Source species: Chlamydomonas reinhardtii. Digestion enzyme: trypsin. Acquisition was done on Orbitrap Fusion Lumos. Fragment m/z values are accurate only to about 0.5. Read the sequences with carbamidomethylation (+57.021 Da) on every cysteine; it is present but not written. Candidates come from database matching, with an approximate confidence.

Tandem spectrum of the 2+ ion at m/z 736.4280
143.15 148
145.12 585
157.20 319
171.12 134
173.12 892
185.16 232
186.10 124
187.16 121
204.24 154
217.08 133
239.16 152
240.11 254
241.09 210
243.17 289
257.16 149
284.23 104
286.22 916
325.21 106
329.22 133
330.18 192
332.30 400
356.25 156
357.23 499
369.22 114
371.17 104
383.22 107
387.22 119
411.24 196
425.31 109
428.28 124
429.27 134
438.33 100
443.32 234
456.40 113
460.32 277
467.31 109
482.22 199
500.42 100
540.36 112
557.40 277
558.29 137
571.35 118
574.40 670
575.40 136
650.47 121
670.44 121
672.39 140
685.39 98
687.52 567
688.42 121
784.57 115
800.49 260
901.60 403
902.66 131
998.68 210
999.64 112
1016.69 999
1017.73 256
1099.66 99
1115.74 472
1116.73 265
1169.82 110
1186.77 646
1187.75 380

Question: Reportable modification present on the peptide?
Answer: None.

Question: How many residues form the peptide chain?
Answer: The peptide has 14 residues.

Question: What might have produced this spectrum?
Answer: TAIAVDTILNQKGK
Match confidence: near certain

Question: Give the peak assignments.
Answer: 145.12 (a2) | 173.12 (b2) | 204.24 (y2) | 286.22 (b3) | 329.22 (a4) | 332.30 (y3) | 357.23 (b4) | 428.28 (a5) | 438.33 (b5-18) | 443.32 (y4-17) | 456.40 (b5) | 460.32 (y4) | 557.40 (y5-17) | 558.29 (y5-17 isotope) | 571.35 (b6) | 574.40 (y5) | 575.40 (y5 isotope) | 650.47 (y12^2+) | 670.44 (y6-17) | 672.39 (b7) | 687.52 (y6) | 688.42 (y6 isotope) | 800.49 (y7) | 901.60 (y8) | 902.66 (y8 isotope) | 1016.69 (y9) | 1017.73 (y9 isotope) | 1115.74 (y10) | 1116.73 (y10 isotope) | 1186.77 (y11) | 1187.75 (y11 isotope)

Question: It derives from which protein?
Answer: ATP synthase subunit alpha, chloroplastic (atpA, P26526), residues 177 to 190.

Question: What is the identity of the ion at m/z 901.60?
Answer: m/z 901.60, ion y8, the last 8 residues (TILNQKGK), charge 1+.

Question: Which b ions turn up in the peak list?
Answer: b2, b3, b4, b5, b6 and b7.